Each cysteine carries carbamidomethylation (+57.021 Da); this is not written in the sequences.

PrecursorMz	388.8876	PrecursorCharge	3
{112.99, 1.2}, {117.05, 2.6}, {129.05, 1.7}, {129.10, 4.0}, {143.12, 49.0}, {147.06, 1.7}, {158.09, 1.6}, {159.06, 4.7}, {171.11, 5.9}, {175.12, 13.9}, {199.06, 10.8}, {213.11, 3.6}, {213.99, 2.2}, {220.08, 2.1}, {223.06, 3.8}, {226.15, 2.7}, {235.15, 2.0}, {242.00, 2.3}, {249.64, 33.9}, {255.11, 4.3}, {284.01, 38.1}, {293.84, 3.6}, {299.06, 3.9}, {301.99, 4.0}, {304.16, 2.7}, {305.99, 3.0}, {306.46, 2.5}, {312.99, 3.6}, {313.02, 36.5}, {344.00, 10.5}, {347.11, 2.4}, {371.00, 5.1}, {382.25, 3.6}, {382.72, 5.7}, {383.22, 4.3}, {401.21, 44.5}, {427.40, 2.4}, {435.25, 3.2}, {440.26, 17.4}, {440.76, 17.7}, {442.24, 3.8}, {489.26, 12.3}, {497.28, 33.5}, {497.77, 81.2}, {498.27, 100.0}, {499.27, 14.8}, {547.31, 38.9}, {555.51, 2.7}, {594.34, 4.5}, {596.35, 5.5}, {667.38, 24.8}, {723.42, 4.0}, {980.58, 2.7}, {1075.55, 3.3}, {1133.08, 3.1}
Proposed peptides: {"AVDRPKPPER": "99%"}
PTMs: none; Formula: C50H85N17O15; Monoisotopic mass: 1163.6411 Da; Error: -0.1 ppm; Share of listed intensity explained: 72%; Cleavages seen: 8 of 9; Protein match: Natural cytotoxicity triggering receptor 1 (NCR1, O76036); Protein positions: 68-77; Protein's organism: Homo sapiens
Peak assignments: 498.27 [y8++ M+1] | 497.77 [y8++] | 143.12 [a2] | 401.21 [y3] | 547.31 [y9++] | 249.64 [y4++] | 497.28 [int(DRPK)] | 667.38 [b6] | 440.76 [y7++ M+1] | 440.26 [y7++] | 175.12 [y1] | 489.26 [y8-NH3++] | 171.11 [b2] | 382.72 [b7++] | 723.42 [y6] | 442.24 [b4] | 293.84 [y7+++] | 382.25 [int(RPK)] | 213.11 [b4-NH3++] | 304.16 [y2] | 226.15 [int(PK)] | 158.09 [y1-NH3]

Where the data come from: Sample organism: Homo sapiens. Peptide fragmentation: HCD.